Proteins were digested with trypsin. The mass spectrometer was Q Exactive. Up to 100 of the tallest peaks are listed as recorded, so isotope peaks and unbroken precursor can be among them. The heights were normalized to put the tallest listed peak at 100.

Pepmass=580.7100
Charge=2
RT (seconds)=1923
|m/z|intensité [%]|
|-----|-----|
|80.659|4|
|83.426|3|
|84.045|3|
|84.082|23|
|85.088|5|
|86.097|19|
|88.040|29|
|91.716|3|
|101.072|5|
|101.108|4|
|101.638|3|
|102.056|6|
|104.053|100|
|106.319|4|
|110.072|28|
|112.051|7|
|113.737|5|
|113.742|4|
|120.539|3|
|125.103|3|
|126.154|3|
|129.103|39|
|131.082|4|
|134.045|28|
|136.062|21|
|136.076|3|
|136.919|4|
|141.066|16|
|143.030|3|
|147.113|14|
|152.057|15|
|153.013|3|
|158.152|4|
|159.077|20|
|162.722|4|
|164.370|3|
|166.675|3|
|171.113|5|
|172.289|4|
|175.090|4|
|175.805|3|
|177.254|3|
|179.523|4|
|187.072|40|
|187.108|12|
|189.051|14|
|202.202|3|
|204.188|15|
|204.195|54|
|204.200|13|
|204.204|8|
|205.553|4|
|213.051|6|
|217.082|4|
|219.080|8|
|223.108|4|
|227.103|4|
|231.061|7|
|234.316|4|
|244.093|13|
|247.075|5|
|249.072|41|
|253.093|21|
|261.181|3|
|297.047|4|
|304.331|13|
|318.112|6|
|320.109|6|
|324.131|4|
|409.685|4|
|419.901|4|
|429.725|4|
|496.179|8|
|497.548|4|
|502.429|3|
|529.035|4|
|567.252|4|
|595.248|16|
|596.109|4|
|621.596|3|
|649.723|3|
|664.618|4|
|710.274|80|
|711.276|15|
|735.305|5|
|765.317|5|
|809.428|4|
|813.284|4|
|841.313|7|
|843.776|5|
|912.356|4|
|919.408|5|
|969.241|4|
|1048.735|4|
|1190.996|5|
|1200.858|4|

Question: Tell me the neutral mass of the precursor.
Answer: It is 1159.405 Da, since (m/z − 1.00728) × 2 gives that value.

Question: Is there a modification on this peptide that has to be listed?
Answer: None.

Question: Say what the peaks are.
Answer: y1 +D (134.045), y2 +D (249.072), y3 +A (320.109), b2 +HD (253.093), b3 +A (324.131), b5 +GD (496.179), b6 +V (595.248), b7 +D (710.274), b8 +M (841.313), b9 +A (912.356), y2-H2O (231.061), a6 (567.252), internal-DAG (244.093), internal-DMA (318.112), D immonium (88.040), M immonium (104.053), H immonium (110.072), b7 13C (711.276)

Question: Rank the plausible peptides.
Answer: HDAGDVDMADD
ID confidence: near certain

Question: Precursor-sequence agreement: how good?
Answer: Against the calculated m/z of 580.7117, the error is -2.9 ppm.